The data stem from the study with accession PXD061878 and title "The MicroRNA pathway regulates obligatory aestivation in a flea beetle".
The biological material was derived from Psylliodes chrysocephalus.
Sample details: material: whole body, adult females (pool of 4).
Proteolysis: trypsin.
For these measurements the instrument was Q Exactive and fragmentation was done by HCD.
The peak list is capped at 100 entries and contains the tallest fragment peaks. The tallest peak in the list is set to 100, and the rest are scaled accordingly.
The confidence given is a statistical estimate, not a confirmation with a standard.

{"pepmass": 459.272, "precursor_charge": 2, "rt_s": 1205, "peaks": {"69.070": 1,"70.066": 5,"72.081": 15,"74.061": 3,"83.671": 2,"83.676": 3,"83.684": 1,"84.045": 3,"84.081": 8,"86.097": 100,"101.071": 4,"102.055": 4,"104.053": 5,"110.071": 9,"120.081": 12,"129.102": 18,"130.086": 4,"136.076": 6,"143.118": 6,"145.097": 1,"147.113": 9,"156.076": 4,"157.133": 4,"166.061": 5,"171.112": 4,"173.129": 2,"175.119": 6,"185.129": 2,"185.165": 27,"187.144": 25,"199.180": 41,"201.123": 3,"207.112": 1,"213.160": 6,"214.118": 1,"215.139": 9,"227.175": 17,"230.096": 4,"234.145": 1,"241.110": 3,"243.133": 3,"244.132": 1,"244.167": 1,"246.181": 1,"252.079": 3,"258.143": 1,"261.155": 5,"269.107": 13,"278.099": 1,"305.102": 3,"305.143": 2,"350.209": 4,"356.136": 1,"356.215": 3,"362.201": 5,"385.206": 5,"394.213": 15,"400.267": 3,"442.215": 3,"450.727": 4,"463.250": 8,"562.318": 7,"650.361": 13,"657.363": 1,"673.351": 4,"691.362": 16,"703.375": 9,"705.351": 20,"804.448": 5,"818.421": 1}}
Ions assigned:
72.08 → imm. V
74.06 → imm. T
84.05 → imm. E-H2O
84.08 → imm. K-NH3
86.10 → imm. L/I
102.06 → imm. E
129.10 → y1-H2O
130.09 → y1-NH3
147.11 → y1
173.13 → VT-CO internal
199.18 → a2
201.12 → VT internal
215.14 → LE-CO internal
227.18 → b2
243.13 → LE internal
261.16 → y2
356.22 → b3
362.20 → y3
394.21 → y7-NH3(2+)
463.25 → y4
562.32 → y5
673.35 → y6-H2O
691.36 → y6
804.45 → y7
Top candidate: ILEVTTNK - 90%
Chemical formula: C40H72N10O14 | Calculated mass: 916.5229 Da | Intensity explained: 56% | Cleavages seen: 7 of 7 | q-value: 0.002 | Protein match: Fatty acid synthase (PSYICH_LOCUS3221, A0A9P0G9W7) | Position in protein: 1144-1151 | Species: Psylliodes chrysocephalus | Measured neutral mass: 916.529 Da | Residues the ladder does not order: none